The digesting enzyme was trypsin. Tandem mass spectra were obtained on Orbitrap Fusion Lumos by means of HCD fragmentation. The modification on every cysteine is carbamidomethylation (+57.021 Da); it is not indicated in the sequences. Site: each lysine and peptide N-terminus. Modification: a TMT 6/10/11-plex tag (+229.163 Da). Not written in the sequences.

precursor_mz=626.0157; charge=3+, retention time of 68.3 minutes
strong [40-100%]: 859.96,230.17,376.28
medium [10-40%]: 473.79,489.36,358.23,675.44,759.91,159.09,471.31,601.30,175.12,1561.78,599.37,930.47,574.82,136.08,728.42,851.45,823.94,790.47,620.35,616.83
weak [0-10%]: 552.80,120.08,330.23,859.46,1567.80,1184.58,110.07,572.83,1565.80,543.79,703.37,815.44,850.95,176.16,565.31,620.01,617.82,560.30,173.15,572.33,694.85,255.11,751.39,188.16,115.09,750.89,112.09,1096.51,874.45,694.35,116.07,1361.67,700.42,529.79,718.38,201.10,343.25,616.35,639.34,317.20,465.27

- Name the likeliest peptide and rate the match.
    QLQESDRDWLK (0.99)

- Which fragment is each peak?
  {"imm R-17": 112.09, "imm W": 159.09, "tag ion": 230.17, "a1": 330.23, "b1": 358.23, "y1": 376.28, "y5-17^2+": 465.27, "b2": 471.31, "y5^2+": 473.79, "y2": 489.36, "b7^2+": 543.79, "y7^2+": 574.82, "b3": 599.37, "b8^2+": 601.30, "precursor-18^3+": 620.01, "precursor-17^3+": 620.35, "y8^2+": 639.34, "y3": 675.44, "b9^2+": 694.35, "y9-17^2+": 694.85, "a4": 700.42, "y9^2+": 703.37, "b4": 728.42, "b10^2+": 750.89, "y10-17^2+": 751.39, "y10^2+": 759.91, "y4": 790.47, "b5": 815.44, "b6": 930.47, "b8-17": 1184.58}

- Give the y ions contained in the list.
  y1, y2, y3, y4, y5, y7, y8, y9 and y10.

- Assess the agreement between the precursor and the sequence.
  The computed m/z is 626.0158; the error is therefore -0.2 ppm.

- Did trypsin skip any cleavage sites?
  Number missed: 1, directly after R7.